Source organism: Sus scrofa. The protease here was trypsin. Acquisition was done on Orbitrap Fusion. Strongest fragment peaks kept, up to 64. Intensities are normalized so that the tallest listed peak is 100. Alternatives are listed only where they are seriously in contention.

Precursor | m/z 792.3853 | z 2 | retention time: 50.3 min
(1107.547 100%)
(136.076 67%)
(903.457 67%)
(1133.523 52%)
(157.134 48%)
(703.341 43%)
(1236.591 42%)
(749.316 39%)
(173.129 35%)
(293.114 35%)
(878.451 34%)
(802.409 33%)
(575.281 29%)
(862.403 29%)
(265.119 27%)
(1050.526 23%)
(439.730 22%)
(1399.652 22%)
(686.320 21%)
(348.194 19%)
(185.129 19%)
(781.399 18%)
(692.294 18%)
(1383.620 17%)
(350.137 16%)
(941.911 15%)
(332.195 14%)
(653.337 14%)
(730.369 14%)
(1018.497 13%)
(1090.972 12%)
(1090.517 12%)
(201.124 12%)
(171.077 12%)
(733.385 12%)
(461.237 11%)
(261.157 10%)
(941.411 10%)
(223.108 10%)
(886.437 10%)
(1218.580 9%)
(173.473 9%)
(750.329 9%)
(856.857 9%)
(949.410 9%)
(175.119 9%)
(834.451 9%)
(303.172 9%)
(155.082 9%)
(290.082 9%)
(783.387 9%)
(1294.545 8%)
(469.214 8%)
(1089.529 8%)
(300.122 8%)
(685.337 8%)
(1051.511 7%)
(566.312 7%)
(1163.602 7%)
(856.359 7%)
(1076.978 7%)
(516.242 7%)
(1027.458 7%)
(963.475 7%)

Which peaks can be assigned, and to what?
- imm. Y, 136.076
- a2, 157.134
- int TV-CO, 173.129
- b2, 185.129
- int TV, 201.124
- y2, 261.157
- int YE-CO, 265.119
- int YE, 293.114
- y3, 332.195
- b3, 348.194
- int YEG, 350.137
- y4, 461.237
- b5-H2O, 516.242
- y5, 575.281
- y6-NH3, 686.320
- y6, 703.341
- prec-H2O++, 783.387
- y7, 802.409
- y8-NH3, 886.437
- y8, 903.457
- y9, 1050.526
- y10-H2O, 1089.529
- y10-NH3, 1090.517
- y10, 1107.547
- y11-H2O, 1218.580
- y11, 1236.591
- y12, 1399.652

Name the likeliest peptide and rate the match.
AIYEGFTVQNEANK (99%)

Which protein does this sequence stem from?
Fibrinogen beta chain (A0A8D0Z5X4), residues 358 to 371; number of other genes with the same peptide: 8.